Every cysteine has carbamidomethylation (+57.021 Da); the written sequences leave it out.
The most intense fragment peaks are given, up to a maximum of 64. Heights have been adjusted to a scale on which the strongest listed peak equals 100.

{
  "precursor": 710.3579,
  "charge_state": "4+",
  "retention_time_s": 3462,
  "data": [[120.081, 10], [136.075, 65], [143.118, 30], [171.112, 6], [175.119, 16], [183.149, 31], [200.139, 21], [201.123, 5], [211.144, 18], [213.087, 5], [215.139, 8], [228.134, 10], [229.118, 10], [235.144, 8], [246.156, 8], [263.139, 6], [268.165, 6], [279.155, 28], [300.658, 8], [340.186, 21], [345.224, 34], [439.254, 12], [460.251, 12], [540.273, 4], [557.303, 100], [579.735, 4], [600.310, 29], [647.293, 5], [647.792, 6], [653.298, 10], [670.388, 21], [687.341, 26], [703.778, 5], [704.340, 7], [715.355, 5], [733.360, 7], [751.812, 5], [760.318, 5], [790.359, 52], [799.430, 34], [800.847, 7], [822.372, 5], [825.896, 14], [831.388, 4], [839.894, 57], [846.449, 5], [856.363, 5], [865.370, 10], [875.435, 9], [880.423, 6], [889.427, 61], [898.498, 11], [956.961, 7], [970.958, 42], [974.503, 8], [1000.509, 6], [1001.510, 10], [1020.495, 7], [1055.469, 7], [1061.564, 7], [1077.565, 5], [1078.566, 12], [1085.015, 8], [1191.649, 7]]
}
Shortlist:
1. ATFGITDHAQDHLGDVVYVELPDLGR - 0.90
Mods: none
Intensity explained: 74%
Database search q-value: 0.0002
Order not fixed by the main ion series: A1-H12, G14-D15, L24-G25
Peak assignments: 175.119 -> y(1), 345.224 -> y(3), 460.251 -> y(4), 557.303 -> y(5), 279.155 -> y(5) 2+, 670.388 -> y(6), 799.430 -> y(7), 898.498 -> y(8), 1061.564 -> y(9), 647.792 -> b(12) 2+, 704.340 -> b(13) 2+, 790.359 -> b(15) 2+, 839.894 -> b(16) 2+, 889.427 -> b(17) 2+, 970.958 -> b(18) 2+, 1020.495 -> b(19) 2+, 1085.015 -> b(20) 2+, 540.273 -> y(5)-NH3, 831.388 -> b(16)-NH3 2+, 880.423 -> b(17)-H2O 2+, 143.118 -> int GI-CO, 171.112 -> int GI, 183.149 -> int LP-CO, 201.123 -> int VE-CO, 211.144 -> int LP, 213.087 -> int PD, 215.139 -> int IT, 229.118 -> int VE, 235.144 -> int VY-CO, 263.139 -> int VY, 340.186 -> int ELP, 439.254 -> int VELP, 120.081 -> F immonium, 136.075 -> Y immonium

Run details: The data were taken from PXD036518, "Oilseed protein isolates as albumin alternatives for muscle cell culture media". Experimental condition: organism: Brassica napus; material: rapeseed protein isolate; extract: alkaline extraction, acid precipitation, soluble at pH 7.2, ultrafiltration 3 kDa. Protein cleavage by trypsin. Which instrument and fragmentation? Orbitrap Exploris 480 and HCD.